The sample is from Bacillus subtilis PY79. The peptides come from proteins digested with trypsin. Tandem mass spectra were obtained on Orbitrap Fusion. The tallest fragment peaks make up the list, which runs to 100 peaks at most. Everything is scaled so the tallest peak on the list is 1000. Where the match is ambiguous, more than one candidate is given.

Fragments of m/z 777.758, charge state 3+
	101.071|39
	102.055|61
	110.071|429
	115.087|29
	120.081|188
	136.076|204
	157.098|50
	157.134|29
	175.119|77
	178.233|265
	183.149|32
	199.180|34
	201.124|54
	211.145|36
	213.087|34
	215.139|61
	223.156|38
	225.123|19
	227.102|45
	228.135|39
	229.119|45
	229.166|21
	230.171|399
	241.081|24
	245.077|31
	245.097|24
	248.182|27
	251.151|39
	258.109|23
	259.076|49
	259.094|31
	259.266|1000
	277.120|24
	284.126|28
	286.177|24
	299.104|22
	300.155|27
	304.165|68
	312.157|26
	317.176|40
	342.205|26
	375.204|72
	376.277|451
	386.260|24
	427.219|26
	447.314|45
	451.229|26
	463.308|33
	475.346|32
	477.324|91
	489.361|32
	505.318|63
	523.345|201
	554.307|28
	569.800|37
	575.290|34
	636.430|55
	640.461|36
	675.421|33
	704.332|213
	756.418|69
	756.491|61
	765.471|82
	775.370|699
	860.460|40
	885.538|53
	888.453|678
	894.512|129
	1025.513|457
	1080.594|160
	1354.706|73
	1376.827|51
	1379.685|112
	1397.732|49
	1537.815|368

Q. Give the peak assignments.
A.
102.055 → immonium E
110.071 → immonium H
120.081 → immonium F
223.156 → internal IH-CO
230.171 → cleaved tag
241.081 → internal EE-H2O
251.151 → internal IH
259.094 → internal EE
376.277 → y1+
451.229 → internal EAIH
523.345 → y2+
569.800 → b8++
575.290 → b3+
636.430 → y3+
704.332 → b4+
765.471 → y4+
775.370 → b5+
860.460 → a6+
888.453 → b6+
894.512 → y5+
1025.513 → b7+
1080.594 → y6+

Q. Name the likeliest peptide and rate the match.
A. [TMT6plex]-SEEEAIHLLWEEIFK[TMT6plex] (almost certain, 99%)